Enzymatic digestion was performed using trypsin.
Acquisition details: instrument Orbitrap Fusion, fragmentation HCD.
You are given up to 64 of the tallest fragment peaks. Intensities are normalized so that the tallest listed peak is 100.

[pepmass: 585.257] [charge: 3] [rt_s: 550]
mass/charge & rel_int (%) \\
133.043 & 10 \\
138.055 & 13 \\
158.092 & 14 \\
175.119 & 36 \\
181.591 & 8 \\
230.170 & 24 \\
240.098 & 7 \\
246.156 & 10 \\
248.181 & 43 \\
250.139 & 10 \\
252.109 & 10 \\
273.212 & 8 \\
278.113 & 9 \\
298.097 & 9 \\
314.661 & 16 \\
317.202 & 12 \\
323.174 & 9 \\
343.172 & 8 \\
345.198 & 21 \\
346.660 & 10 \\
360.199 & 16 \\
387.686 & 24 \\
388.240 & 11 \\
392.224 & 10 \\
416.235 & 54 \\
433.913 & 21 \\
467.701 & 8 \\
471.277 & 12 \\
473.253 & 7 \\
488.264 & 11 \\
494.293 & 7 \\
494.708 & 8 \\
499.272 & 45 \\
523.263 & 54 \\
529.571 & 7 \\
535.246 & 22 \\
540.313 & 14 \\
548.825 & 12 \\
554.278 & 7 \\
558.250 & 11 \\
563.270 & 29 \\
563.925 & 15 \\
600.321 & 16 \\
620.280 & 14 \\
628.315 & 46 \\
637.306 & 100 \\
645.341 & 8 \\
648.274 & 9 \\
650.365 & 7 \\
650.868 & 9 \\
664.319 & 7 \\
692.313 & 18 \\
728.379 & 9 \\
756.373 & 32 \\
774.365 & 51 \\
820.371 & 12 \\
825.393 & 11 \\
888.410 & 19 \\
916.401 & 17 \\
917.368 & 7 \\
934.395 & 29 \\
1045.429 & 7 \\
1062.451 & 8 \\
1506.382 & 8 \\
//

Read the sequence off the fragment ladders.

The 3+ precursor ion, m/z 585.257, has neutral mass 1752.749 Da.

y ions, from the C-terminus, starting at water plus a proton (19.018):
y1 175.119: +156.101 = R
y2 246.156: +71.037 = A
y3 360.199: +114.043 = N
y4 523.263: +163.064 = Y
y5 637.306: +114.043 = N
y6 774.365: +137.059 = H
y7 934.395: +160.030 = C(+57.02)
y8 1062.451: +128.056 = Q
The gap from the last y ion to the whole peptide (MH+) is 691.31, which corresponds to unidentified residues

The b ions, taken from the N-terminus, build up from a proton (1.007):
b1 345.198: +344.191 = D with the terminal +229.16
b2 416.235: +71.037 = A
b3 563.270: +147.035 = M(+15.99)
b4 692.313: +129.043 = E
b5 820.371: +128.058 = Q

Matched peptide: (+229.16)-DAM(+15.99)EQC(+57.02)HNYNAR. Calculated mass: 1752.751 Da.

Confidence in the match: high
Identified fragments:
| m/z | ion |
|---|---|
| 175.12 | y1+ +R |
| 246.16 | y2+ +A |
| 360.20 | y3+ +N |
| 523.26 | y4+ +Y |
| 637.31 | y5+ +N |
| 774.37 | y6+ +H |
| 387.69 | y6++ |
| 934.40 | y7+ +C(+57.02) |
| 467.70 | y7++ |
| 1062.45 | y8+ +Q |
| 345.20 | b1+ +(+229.16)-D |
| 416.24 | b2+ +A |
| 563.27 | b3+ +M(+15.99) |
| 692.31 | b4+ +E |
| 820.37 | b5+ +Q |
| 158.09 | y1-NH3+ |
| 343.17 | y3-NH3+ |
| 620.28 | y5-NH3+ |
| 917.37 | y7-NH3+ |
| 1045.43 | y8-NH3+ |
| 499.27 | b3-CH4SO+ |
| 628.32 | b4-CH4SO+ |
| 756.37 | b5-CH4SO+ |
| 916.40 | b6-CH4SO+ |
| 317.20 | a1+ |
| 388.24 | a2+ |
| 664.32 | a4+ |
| 563.93 | parent-CH4SO+++ |
| 252.11 | int(HN) |
| 278.11 | int(NY) |
| 298.10 | int(C(+57.02)H) |
| 133.04 | immonium C(cam) |
| 230.17 | tag ion |